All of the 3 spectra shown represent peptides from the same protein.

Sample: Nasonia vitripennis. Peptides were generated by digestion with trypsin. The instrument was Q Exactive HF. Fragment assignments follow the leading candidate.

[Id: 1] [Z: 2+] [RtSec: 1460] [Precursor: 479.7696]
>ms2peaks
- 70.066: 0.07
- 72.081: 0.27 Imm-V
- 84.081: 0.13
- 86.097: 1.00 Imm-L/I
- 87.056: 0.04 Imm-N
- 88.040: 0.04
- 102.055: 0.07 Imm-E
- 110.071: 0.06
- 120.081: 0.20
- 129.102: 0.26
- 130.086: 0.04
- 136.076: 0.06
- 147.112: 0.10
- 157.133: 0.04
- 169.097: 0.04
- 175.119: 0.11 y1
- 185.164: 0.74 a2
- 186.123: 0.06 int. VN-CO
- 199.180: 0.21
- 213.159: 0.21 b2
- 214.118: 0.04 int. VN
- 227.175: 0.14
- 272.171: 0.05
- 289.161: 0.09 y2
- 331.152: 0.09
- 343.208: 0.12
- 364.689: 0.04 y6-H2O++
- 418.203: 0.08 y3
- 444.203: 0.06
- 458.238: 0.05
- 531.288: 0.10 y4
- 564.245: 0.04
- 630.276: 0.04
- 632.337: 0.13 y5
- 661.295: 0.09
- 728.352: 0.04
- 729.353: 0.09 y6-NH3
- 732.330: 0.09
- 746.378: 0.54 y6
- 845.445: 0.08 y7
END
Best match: IVNTLENR - almost certain, 99%

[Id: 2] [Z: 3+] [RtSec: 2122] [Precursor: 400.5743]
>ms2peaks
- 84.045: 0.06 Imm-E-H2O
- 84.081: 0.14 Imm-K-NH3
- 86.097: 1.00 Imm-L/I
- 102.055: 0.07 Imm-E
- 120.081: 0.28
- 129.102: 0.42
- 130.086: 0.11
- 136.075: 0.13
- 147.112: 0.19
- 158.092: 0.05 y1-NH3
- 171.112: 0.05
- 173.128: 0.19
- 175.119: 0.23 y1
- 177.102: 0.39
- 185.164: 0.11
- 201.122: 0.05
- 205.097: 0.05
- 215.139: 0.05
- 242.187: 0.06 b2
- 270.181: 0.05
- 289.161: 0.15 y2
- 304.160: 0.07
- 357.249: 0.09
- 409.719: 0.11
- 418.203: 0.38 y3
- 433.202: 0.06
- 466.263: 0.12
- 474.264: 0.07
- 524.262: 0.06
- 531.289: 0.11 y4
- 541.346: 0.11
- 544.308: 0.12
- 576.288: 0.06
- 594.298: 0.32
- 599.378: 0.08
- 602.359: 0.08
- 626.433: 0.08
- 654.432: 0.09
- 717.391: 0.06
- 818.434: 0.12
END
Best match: IKIVNTLENR - almost certain, 99%
Another precursor seems to contribute: LGVITDKGIER, charge 3, m/z 400.90; its peaks: b2 (171.112) | b3 (270.181) | y2 (304.160) | y4 (474.264) | y5 (602.359) | y6 (717.391) | y7 (818.434)

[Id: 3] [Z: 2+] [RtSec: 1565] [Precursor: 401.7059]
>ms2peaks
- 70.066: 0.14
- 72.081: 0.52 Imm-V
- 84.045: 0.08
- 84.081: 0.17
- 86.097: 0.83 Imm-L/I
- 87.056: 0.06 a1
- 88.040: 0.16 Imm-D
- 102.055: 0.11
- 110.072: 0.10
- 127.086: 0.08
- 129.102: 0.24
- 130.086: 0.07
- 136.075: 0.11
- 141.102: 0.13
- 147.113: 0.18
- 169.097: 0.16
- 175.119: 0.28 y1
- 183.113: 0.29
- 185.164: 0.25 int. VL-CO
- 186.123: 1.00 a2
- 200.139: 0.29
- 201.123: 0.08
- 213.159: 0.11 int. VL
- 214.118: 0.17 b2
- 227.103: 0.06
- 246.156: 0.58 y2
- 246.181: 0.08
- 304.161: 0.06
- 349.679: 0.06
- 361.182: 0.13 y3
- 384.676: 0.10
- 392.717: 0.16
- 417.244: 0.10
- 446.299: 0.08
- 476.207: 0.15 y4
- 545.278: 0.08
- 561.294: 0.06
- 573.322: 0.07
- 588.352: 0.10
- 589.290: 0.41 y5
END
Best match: NVLDDAR - almost certain, 99%

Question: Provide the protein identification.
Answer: V-type proton ATPase subunit E (100115358, A0A7M7GG68).

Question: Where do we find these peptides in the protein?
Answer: NVLDDAR (93-99), IKIVNTLENR (190-199), IVNTLENR (192-199).

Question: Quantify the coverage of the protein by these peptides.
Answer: Coverage = 17/226 residues = 8%.